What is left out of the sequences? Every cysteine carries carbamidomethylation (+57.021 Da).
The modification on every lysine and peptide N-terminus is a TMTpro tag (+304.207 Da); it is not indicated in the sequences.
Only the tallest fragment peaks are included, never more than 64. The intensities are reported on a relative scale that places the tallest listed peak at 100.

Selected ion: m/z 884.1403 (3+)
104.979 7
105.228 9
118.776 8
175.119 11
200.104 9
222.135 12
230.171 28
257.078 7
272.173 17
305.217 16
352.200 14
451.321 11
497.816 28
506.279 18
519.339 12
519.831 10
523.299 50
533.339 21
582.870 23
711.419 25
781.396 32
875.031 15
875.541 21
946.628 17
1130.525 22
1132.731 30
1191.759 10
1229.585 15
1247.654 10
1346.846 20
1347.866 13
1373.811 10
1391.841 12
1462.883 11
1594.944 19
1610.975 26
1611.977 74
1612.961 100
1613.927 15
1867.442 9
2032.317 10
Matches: {"KQEAVQEVSFDEEPGPPR": "99%"}
Mods: only the fixed ones
Theoretical neutral mass: 2649.3895 Da
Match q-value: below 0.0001
Source protein: Microtubule-associated serine/threonine-protein kinase 3 (Mast3, Q3U214)
Species: Mus musculus
Marked peaks:
175.119,y(1)
272.173,y(2)
305.217,intact tag
352.200,y(3)-NH3
497.816,b(3)++
506.279,y(5)-NH3
523.299,y(5)
533.339,b(4)++
582.870,b(5)++
711.419,b(7)++
781.396,y(7)
1130.525,y(10)
1229.585,y(11)

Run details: Sample: Mus musculus. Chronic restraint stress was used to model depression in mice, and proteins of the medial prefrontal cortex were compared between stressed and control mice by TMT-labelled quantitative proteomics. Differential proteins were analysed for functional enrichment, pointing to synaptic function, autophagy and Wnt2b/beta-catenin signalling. Experimental condition: material: medial prefrontal cortex. Proteins were subjected to digestion with trypsin. Note that the instrument was Orbitrap Fusion Lumos.